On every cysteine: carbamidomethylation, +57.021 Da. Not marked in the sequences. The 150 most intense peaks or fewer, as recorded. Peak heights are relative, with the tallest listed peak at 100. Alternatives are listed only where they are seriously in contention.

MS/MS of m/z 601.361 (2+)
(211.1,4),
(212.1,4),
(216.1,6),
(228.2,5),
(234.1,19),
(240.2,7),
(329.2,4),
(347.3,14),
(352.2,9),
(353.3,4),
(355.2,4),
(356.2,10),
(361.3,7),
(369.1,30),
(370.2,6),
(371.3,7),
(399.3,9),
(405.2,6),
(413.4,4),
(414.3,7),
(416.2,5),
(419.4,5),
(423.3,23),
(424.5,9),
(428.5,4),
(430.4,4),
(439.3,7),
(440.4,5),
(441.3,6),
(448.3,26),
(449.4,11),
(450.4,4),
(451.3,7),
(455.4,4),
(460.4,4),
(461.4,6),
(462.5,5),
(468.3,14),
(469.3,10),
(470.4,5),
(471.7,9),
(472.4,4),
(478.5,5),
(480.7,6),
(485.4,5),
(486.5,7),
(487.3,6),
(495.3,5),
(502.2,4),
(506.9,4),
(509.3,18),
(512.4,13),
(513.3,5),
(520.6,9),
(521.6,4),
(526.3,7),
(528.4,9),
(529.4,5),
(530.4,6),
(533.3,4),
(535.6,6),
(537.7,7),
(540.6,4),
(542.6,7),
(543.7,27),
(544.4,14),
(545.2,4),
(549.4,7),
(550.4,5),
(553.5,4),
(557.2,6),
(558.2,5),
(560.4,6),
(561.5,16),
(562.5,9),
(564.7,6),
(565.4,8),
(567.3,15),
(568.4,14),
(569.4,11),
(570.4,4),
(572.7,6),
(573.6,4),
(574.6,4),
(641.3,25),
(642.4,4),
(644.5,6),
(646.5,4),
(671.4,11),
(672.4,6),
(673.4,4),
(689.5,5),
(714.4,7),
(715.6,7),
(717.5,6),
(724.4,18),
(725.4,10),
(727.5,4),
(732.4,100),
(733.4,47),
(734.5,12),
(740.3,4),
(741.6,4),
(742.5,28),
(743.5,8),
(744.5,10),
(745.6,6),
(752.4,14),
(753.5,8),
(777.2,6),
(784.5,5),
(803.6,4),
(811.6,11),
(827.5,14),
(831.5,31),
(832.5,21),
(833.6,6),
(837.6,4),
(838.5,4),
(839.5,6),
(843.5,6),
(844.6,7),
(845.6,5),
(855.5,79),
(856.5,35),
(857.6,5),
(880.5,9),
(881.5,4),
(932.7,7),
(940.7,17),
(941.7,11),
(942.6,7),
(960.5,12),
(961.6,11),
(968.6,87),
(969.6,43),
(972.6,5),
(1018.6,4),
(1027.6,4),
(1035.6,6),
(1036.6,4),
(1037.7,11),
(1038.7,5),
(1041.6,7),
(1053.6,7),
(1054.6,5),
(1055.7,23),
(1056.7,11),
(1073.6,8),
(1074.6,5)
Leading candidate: IRELETIISK
Reliability: 99%
PTMs: none
Elemental formula: C53H96N14O17
Theoretical neutral mass: 1200.7078 Da
Backbone bonds with an ion: 7 of 9
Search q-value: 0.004
Protein: Transcription elongation factor GreA (greA, Q5ZZL8)
Location: 67-76
Taxon: Mesomycoplasma hyopneumoniae
Precursor neutral mass: 1200.707 Da
Order not shown by the fragments: I1-E3
Peaks accounted for: 216.1 y2-H2O, 234.1 y2, 329.2 y3-H2O, 347.3 y3, 371.3 a3, 399.3 b3, 460.4 y4, 495.3 b4-NH3, 512.4 b4, 513.3 b4 iso1, 544.4 y5-NH3, 545.2 y5-NH3 iso1, 561.5 y5, 641.3 b5, 642.4 b5 iso1, 724.4 b6-H2O, 742.5 b6, 743.5 b6 iso1, 827.5 a7, 838.5 b7-NH3, 855.5 b7, 856.5 b7 iso1, 968.6 b8, 969.6 b8 iso1, 1037.7 b9-H2O, 1055.7 b9, 1056.7 b9 iso1

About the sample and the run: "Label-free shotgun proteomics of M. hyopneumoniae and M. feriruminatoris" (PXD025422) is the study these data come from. The study's record names Mesomycoplasma hyopneumoniae 232 and Mycoplasma feriruminatoris. Experimental condition: strain: 232; material: cells; medium: Hayflick medium without glucose with 0.5% sodium pyruvate; time: 48 h growth. Peptides were generated by digestion with trypsin. Precursors were fragmented using CID; instrument: LTQ Orbitrap Velos. Fragment tolerance: 0.5 m/z.